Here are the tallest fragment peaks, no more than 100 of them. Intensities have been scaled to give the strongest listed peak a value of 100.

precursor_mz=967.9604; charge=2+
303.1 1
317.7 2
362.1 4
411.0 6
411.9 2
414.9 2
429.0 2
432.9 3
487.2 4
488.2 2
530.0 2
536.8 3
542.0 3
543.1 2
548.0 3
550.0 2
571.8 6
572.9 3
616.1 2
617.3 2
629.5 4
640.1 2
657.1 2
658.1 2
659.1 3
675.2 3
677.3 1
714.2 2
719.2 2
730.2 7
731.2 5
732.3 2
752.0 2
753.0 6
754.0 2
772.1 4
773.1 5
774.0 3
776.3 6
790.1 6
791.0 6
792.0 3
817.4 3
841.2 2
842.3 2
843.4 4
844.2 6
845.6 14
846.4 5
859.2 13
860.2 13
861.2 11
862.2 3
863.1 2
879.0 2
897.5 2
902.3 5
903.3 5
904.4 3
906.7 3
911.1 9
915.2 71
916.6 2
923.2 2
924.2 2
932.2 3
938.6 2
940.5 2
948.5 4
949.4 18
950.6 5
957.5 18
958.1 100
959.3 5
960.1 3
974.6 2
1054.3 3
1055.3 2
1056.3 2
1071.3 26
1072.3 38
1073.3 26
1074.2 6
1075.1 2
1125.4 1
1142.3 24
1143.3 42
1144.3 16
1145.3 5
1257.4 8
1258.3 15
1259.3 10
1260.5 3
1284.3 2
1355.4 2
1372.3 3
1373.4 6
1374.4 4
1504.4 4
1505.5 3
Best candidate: DMN(deam)ITVRQDANDETRR 65% / DMNITVRQDANDETRR isolated at M+1 10% / DMNITVRQDAN(deam)DETRR 5% / DMNITVRQ(deam)DANDETRR 5%
Protein's organism: Escherichia coli
Marked peaks, assuming the first: 362.1 (b3), 548.0 (a5), 657.1 (b6-H2O), 659.1 (y5-NH3), 675.2 (b6), 772.1 (y6-H2O), 773.1 (y6-NH3), 774.0 (y6-NH3 isotope), 790.1 (y6), 844.2 (y7-NH3)

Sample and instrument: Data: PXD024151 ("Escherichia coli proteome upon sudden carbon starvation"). Material from Escherichia coli was analysed. Recorded for this sample: material: cells. Digest: trypsin. Recorded with CID fragmentation (instrument: LTQ Orbitrap Elite). Low-resolution MS/MS; allow 0.5 m/z on fragment masses.